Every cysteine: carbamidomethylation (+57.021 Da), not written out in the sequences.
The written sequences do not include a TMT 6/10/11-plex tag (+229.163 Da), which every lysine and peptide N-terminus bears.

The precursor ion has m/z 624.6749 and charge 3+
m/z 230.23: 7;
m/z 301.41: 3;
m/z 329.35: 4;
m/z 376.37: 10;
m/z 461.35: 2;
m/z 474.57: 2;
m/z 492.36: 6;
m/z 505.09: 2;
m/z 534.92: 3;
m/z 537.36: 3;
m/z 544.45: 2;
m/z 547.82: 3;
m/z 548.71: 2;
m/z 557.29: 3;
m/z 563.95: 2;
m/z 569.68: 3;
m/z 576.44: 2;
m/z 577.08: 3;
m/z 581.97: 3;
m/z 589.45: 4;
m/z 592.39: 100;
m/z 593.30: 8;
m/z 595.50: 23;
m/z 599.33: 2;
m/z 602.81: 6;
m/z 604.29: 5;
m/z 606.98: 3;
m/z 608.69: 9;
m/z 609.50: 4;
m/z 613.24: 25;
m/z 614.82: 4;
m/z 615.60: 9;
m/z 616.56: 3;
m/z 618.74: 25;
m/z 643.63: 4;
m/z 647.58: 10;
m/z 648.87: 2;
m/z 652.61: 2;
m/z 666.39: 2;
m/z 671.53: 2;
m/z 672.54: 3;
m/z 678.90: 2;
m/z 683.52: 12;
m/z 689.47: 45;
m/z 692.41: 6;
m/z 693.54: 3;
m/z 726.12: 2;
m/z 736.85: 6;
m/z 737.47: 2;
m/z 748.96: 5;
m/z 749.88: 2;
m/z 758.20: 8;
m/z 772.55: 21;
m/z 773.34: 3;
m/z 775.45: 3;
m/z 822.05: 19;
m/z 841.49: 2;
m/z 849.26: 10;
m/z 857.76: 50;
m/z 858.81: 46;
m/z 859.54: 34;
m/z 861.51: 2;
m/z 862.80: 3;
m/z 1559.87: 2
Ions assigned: y1 +K = 376.37, y3 +SI = 576.44, y4 +A = 647.58, y9^2 = 592.39, y12^2 +SSD = 736.85, y13^2 +A = 772.55, b1 +V = 329.35, b5 = 689.47, b10^2 = 613.24, b11^2 +A = 648.87, b12^2 +S = 692.41, b13^2 +I = 748.96, b12-H2O^2 = 683.52, a1 = 301.41, precursor-H2O^3 = 618.74
Proposed peptide: VASSDASNIEASIK with a sodium ion in place of a proton (+21.982 Da); the site is not settled 0.90
Precursor neutral mass: 1871.003 Da

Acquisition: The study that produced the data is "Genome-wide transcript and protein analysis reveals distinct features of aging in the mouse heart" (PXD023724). Organism of origin: Mus musculus. Sample details: strain: Diversity Outbred; material: heart; mixed in run: 10 mice of ages 6, 12 and 18 months, both sexes. Protease used: trypsin. Which instrument and fragmentation? Orbitrap Fusion and CID. The fragment scans are low resolution (about ±0.5 m/z).